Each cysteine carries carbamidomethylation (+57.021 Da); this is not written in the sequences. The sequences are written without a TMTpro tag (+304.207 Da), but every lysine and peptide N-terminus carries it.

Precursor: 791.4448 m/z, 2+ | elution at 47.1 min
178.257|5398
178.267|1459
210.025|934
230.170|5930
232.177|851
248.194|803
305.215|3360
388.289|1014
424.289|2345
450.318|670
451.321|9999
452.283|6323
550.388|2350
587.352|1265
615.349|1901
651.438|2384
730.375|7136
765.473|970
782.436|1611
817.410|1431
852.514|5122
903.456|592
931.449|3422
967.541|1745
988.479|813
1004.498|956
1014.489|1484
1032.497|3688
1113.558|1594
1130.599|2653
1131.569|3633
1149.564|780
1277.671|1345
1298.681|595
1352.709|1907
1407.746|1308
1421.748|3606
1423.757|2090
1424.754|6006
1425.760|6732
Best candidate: FYDSNTVK
Probability correct: 0.99
PTMs: only the fixed ones
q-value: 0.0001
From protein: Serine/threonine-protein kinase PAK 2 (Pak2, Q8CIN4)
Protein positions: 129-136
Measured neutral mass: 1580.875 Da
Labelled peaks: 451.321 [y1] | 730.375 [b3] | 452.283 [b1] | 852.514 [y5] | 1032.497 [b6] | 1131.569 [b7] | 931.449 [b5] | 305.215 [cleaved tag] | 1130.599 [y7] | 651.438 [y3] | 550.388 [y2] | 424.289 [a1] | 615.349 [b2] | 967.541 [y6] | 782.436 [prec-H2O++] | 1113.558 [b7-H2O] | 1014.489 [b6-H2O] | 817.410 [b4] | 587.352 [a2] | 1004.498 [a6] | 903.456 [a5]

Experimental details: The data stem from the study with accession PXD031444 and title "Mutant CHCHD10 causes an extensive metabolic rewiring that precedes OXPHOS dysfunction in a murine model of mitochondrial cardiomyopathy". Organism: Mus musculus. Sample details: material: heart. Proteolytic enzyme: trypsin. MS/MS on Orbitrap Fusion Lumos, fragmentation by HCD.